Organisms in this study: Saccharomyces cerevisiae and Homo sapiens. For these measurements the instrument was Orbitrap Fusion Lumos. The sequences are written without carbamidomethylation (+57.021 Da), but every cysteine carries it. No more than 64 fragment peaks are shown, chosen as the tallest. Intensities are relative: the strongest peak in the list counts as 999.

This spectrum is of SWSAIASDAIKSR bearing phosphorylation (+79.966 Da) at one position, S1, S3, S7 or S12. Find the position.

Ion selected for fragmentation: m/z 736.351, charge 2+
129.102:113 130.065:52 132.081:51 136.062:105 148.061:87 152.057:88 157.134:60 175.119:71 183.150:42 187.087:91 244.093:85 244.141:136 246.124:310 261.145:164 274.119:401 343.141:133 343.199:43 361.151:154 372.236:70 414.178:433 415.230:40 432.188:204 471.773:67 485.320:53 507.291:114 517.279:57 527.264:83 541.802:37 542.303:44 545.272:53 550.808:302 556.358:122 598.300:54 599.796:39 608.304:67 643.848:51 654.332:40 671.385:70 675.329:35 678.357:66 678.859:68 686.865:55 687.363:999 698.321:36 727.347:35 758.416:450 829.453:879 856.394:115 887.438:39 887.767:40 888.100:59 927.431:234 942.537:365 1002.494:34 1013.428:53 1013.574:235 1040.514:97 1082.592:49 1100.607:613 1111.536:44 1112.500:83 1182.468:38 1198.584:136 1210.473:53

Site assignment: S12 (SWSAIASDAIKS[+79.9663]R). Looking at y5 at 654.332 and b10 at 1002.494, the match is with S12, not with S7. The observation of b3 at 361.151, b4 at 432.188 and y8 at 927.431 is consistent with S12 and inconsistent with S3. b2 at 274.119, b4 at 432.188 and y8 at 927.431: consistent with S12, not with S1.

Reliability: 0.99
Interpreted peaks: 175.119 -> y1; 244.141 -> y2-H3PO4; 246.124 -> a2; 274.119 -> b2; 343.141 -> b3-H2O; 343.199 -> SAIA internal; 361.151 -> b3; 372.236 -> y3-H3PO4; 414.178 -> b4-H2O; 415.230 -> y8-H3PO4 2+; 432.188 -> b4; 471.773 -> y9-H3PO4 2+; 485.320 -> y4-H3PO4; 507.291 -> y10-H3PO4 2+; 517.279 -> a5; 527.264 -> b5-H2O; 545.272 -> b5; 550.808 -> y11-H3PO4 2+; 556.358 -> y5-H3PO4; 598.300 -> b6-H2O; 599.796 -> y11 2+; 643.848 -> y12-H3PO4 2+; 654.332 -> y5; 671.385 -> y6-H3PO4; 687.363 -> precursor-H3PO4 2+; 727.347 -> precursor-H2O 2+; 758.416 -> y7-H3PO4; 829.453 -> y8-H3PO4; 856.394 -> y7; 927.431 -> y8; 942.537 -> y9-H3PO4; 1002.494 -> b10; 1013.574 -> y10-H3PO4; 1040.514 -> y9; 1100.607 -> y11-H3PO4; 1198.584 -> y11